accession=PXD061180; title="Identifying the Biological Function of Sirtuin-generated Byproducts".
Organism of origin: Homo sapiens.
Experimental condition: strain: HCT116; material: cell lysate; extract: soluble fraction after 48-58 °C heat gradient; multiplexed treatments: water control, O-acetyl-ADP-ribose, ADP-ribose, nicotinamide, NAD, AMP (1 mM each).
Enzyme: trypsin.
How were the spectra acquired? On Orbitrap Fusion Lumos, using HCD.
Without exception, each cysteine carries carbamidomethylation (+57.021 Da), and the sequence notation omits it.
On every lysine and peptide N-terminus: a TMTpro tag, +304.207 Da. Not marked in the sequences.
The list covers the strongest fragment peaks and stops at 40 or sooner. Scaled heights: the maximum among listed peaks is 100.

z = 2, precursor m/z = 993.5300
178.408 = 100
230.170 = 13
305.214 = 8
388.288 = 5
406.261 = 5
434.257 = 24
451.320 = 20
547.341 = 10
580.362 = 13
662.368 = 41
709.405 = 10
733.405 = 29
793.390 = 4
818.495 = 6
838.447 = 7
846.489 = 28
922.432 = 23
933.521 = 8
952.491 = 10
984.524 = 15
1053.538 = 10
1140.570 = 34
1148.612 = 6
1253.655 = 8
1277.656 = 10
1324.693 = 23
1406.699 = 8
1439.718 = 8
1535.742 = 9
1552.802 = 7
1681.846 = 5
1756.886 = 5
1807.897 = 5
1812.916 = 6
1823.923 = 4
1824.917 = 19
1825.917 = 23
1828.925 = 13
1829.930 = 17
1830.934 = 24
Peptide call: ELDAISTNEEEK
Probability: 99%
Modified residues: only the fixed ones
Calculated monoisotopic mass: 1985.0450 Da
Mass error: +0.2 ppm
Explained intensity: 57%
Backbone bonds with an ion: 11 of 11
From protein: DNA primase small subunit (PRIM1, P49642)
Precursor neutral mass: 1985.045 Da
Peak assignments:
178.408 = 100 (?)
230.170 = 13 (?)
305.214 = 8 (whole tag)
388.288 = 5 (?)
406.261 = 5 (a1)
434.257 = 24 (b1)
451.320 = 20 (y1)
547.341 = 10 (b2)
580.362 = 13 (y2)
662.368 = 41 (b3)
709.405 = 10 (y3)
733.405 = 29 (b4)
793.390 = 4 (?)
818.495 = 6 (a5)
838.447 = 7 (y4)
846.489 = 28 (b5)
922.432 = 23 (?)
933.521 = 8 (b6)
952.491 = 10 (y5)
984.524 = 15 (parent-H2O^2+)
1053.538 = 10 (y6)
1140.570 = 34 (y7)
1148.612 = 6 (b8)
1253.655 = 8 (y8)
1277.656 = 10 (b9)
1324.693 = 23 (y9)
1406.699 = 8 (b10)
1439.718 = 8 (y10)
1535.742 = 9 (b11)
1552.802 = 7 (y11)
1681.846 = 5 (?)
1756.886 = 5 (?)
1807.897 = 5 (?)
1812.916 = 6 (?)
1823.923 = 4 (?)
1824.917 = 19 (?)
1825.917 = 23 (?)
1828.925 = 13 (?)
1829.930 = 17 (?)
1830.934 = 24 (?)